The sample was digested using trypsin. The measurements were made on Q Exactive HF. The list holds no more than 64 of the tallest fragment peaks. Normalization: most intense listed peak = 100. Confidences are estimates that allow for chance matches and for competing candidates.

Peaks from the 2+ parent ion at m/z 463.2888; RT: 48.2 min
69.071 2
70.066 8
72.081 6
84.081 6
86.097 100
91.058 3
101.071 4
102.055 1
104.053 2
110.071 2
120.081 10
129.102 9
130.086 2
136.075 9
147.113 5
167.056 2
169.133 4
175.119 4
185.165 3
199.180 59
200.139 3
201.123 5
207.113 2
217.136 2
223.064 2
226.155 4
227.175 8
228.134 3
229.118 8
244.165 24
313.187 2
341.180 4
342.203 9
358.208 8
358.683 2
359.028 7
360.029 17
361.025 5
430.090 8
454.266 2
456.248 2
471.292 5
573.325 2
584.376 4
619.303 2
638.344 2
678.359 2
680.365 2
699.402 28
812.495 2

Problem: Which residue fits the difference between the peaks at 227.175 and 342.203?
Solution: The match is aspartate (D): gap 115.028, residue mass 115.027.

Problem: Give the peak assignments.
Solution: y1 (147.113), y2 (244.165), y3 (358.208), y4 (471.292), y5 (584.376), y6 (699.402), y7 (812.495), b2 (227.175), b3 (342.203), y1-H2O (129.102), y1-NH3 (130.086), y2-H2O (226.155), y3-NH3 (341.180), y4-NH3 (454.266), a2 (199.180), internal-LN-CO (200.139), internal-ID-CO (201.123), internal-LN (228.134), internal-ID (229.118), internal-DILN (456.248), imm. P (70.066), imm. K-NH3 (84.081), imm. L/I (86.097)

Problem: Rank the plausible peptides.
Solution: LIDILNPK (confidence 0.98)

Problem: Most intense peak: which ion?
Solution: Assignment for m/z 86.097: imm. L/I, i.e. the immonium ion of leucine or isoleucine.

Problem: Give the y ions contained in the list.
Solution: y1, y2, y3, y4, y5, y6 and y7.

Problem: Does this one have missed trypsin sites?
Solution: No missed sites.

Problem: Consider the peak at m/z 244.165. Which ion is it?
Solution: For m/z 244.165, the assignment is y2: the last 2 residues (PK), charge 1+.